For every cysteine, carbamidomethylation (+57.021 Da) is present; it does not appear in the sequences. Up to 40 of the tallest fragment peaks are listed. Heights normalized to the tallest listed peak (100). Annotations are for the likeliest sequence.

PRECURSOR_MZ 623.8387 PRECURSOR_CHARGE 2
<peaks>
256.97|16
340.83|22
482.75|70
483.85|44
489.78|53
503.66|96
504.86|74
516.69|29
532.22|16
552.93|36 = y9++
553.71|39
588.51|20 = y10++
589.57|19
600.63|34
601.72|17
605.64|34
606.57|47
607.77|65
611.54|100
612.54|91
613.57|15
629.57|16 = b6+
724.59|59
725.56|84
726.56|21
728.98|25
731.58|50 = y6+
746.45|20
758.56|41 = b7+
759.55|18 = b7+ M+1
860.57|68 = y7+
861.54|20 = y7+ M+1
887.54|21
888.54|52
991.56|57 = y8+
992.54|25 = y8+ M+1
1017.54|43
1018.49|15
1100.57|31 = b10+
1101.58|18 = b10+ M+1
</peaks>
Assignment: AAIMELETQLK (99%)
Formula: C54H95N13O18S; Mass error: -0.8 ppm; Bond coverage: 8 of 10; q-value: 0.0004; Protein match: 1,4-alpha-glucan branching enzyme (CHLRE_06g270100v5, A0A2K3DNA7); Position in protein: 79-89; Protein's organism: Chlamydomonas reinhardtii; Precursor neutral mass: 1245.663 Da; Order taken from the database: T8-L10

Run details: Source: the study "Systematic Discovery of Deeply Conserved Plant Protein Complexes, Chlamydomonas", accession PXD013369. The biological source of the sample is Chlamydomonas reinhardtii. Experimental condition: run type: fraction series; material: whole cells; fraction: 50. Enzymatic digestion was performed using trypsin. Which fragmentation method? CID. The fragment scans are low resolution (about ±0.5 m/z).